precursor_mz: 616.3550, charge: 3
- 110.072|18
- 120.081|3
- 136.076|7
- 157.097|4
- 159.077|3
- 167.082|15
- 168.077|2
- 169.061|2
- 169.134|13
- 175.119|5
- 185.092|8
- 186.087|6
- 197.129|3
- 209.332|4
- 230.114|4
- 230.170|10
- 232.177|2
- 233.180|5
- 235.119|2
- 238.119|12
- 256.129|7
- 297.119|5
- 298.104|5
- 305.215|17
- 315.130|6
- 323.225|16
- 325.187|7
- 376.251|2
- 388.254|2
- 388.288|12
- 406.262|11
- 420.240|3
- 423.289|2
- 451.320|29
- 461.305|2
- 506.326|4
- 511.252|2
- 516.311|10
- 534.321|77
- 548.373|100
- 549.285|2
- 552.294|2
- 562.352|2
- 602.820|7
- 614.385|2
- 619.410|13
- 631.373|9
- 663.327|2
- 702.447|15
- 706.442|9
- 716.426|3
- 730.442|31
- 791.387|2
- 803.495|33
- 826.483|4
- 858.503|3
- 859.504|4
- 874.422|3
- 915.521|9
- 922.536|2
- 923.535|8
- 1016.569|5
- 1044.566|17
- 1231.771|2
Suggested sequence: [TMTpro]-TQPVQGEPSAPK[TMTpro] (prob. 99%)
Modifications: a TMTpro tag on the N-terminus and a TMTpro tag on K12 | Calculated monoisotopic mass: 1846.0446 Da | Bonds covered: 11 of 11 | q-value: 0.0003 | Protein match: Neural cell adhesion molecule 1 (NCAM1, A0A9F5MV17) | Protein positions: 591-602 | Observed mass: 1846.043 Da | Stretches of unproven order: none
Interpreted peaks:
451.32,y1
548.37,y2
619.41,y3
706.44,y4
803.50,y5
406.26,b1
534.32,b2
631.37,b3
730.44,b4
858.50,b5
915.52,b6
1044.57,b7
516.31,b2-H2O
506.33,a2
702.45,a4
1016.57,a7
157.10,internal PS-CO
159.08,internal SA
167.08,internal PS-H2O
169.13,internal PV-CO
185.09,internal PS
186.09,internal QG
197.13,internal PV
238.12,internal PSA-H2O
256.13,internal PSA
297.12,internal QGE-H2O
315.13,internal QGE
325.19,internal QPV
511.25,internal PVQGE
305.22,whole tag

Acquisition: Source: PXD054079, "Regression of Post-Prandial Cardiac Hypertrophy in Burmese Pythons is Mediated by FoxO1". This one is from Python bivittatus. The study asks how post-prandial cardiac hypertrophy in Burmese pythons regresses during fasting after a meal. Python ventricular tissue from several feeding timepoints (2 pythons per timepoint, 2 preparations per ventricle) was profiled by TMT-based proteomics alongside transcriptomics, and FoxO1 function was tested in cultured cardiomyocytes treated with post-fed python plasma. Sample details: material: heart ventricle tissue; mixed: pooled feeding timepoints (TMT multiplex). Digestion protease: trypsin. Mass spectrometer used: Q Exactive HF-X. Charge deconvolution was applied to those fragments whose charge was readable.